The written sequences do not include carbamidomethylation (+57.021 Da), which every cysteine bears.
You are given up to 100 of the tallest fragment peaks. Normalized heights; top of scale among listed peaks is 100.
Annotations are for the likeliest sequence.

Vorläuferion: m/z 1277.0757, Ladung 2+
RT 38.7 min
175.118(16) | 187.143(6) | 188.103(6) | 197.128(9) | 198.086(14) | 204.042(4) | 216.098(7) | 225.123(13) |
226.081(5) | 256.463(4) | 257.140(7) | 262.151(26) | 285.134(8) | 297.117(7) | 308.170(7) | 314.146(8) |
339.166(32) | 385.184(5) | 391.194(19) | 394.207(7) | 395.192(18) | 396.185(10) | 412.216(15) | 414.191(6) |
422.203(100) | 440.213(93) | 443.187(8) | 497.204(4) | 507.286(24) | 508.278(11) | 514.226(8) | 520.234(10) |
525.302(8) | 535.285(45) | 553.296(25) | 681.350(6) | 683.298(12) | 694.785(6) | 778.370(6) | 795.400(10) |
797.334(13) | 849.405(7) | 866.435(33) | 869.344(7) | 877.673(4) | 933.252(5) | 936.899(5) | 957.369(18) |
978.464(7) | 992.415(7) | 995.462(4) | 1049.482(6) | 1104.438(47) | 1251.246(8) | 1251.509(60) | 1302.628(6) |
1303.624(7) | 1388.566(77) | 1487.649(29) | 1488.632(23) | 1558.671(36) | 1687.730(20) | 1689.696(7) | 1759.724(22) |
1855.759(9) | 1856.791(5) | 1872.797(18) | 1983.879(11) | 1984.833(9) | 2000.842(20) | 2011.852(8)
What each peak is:
- 175.118: y1 +R
- 262.151: y2 +S
- 391.194: y3 +E
- 520.234: y4 +E
- 683.298: y5 +Y
- 797.334: y6 +N
- 957.369: y7 +C
- 1104.438: y8 +F
- 1251.509: y9 +F
- 1388.566: y10 +H
- 694.785: y10++
- 1487.649: y11 +V
- 1558.671: y12 +A
- 1687.730: y13 +E
- 1872.797: y15 +NA
- 936.899: y15++
- 2000.842: y16 +Q
- 225.123: b2 +(-17.03)-QL
- 339.166: b3 +N
- 440.213: b4 +T
- 553.296: b5 +I
- 681.350: b6 +Q
- 795.400: b7 +N
- 866.435: b8 +A
- 1302.628: b12
- 1855.759: y15-NH3
- 992.415: y16-NH3++
- 422.203: b4-H2O
- 535.285: b5-H2O
- 778.370: b7-NH3
- 849.405: b8-NH3
- 1049.482: b10-NH3
- 197.128: a2
- 412.216: a4
- 525.302: a5
- 188.103: int NT-CO
- 198.086: int NT-H2O
- 216.098: int NT
- 257.140: int HF-CO
- 285.134: int HF
- 308.170: int AVH
- 314.146: int QNA
- 443.187: int QNAE
- 1303.624: b12 M+1
Match: (-17.03)-QLNTIQNAEAVHFFCNYEESR (confident, 99%)
Mods: cyclisation to pyroglutamate on the N-terminus
Calculated monoisotopic mass: 2552.1390 Da
Error: -0.9 ppm
From protein: 4-aminobutyrate aminotransferase, mitochondrial (Abat, P61922)
Position in protein: 61-81
Order taken from the database: Q1-L2

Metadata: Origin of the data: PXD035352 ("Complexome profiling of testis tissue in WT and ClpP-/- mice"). Biological source: Mus musculus. The sample: run type: fraction series; material: testis mitochondria; genotype: ClpP knockout; extract: digitonin-solubilised mitochondrial complexes, blue native gel slice. Cleaved with trypsin. The mass spectrometer used was Q Exactive, with HCD as the fragmentation method.